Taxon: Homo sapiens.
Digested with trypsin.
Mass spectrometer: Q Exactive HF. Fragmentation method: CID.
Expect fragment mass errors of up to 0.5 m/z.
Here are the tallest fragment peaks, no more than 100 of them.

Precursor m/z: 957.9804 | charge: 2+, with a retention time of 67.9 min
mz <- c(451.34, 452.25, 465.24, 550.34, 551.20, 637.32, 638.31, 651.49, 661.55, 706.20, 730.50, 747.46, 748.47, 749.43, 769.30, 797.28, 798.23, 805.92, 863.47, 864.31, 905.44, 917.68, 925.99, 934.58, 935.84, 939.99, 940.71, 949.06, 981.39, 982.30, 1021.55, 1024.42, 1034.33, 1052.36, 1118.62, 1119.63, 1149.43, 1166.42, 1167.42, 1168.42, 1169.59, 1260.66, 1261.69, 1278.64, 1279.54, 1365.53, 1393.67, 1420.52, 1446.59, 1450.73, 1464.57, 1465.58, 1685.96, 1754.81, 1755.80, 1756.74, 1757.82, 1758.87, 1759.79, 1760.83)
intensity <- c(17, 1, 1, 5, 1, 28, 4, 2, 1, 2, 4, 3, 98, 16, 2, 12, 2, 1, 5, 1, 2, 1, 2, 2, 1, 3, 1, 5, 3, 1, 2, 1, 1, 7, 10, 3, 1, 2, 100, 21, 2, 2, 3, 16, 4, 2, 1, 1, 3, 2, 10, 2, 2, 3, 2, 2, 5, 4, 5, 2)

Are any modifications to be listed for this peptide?
Yes. Present: a TMTpro tag on the N-terminus, carbamidomethylation on C1, carbamidomethylation on C4 and a TMTpro tag on K12.

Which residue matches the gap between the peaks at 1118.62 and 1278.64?
The gap comes to 160.02. The residue that fits is cysteine (C) with carbamidomethylation, residue mass 160.03.

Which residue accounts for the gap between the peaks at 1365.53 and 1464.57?
The step is 99.04; valine (V) has residue mass 99.07 and matches it.

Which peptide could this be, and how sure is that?
1. [TMTpro]-C[Carbamidomethyl]GDC[Carbamidomethyl]PSADPTVK[TMTpro] [0.99]

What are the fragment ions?
y1 at 451.34 | y2 at 550.34 | y4 at 748.47 | y5 at 863.47 | y8 at 1118.62 | y9 at 1278.64 | y11 at 1450.73 | b1 at 465.24 | b3 at 637.32 | b4 at 797.28 | b6 at 981.39 | b7 at 1052.36 | b8 at 1167.42 | b10 at 1365.53 | b11 at 1464.57 | y4-H2O at 730.50 | y9-H2O at 1260.66 | y9-NH3 at 1261.69 | b8-H2O at 1149.43 | b11-H2O at 1446.59 | precursor-H2O^2 at 949.06 | y1 isotope at 452.25 | y2 isotope at 551.20 | b3 isotope at 638.31 | y4 isotope at 749.43 | b4 isotope at 798.23 | y5 isotope at 864.31 | b6 isotope at 982.30 | y8 isotope at 1119.63 | b8 isotope at 1168.42 | y9 isotope at 1279.54 | b11 isotope at 1465.58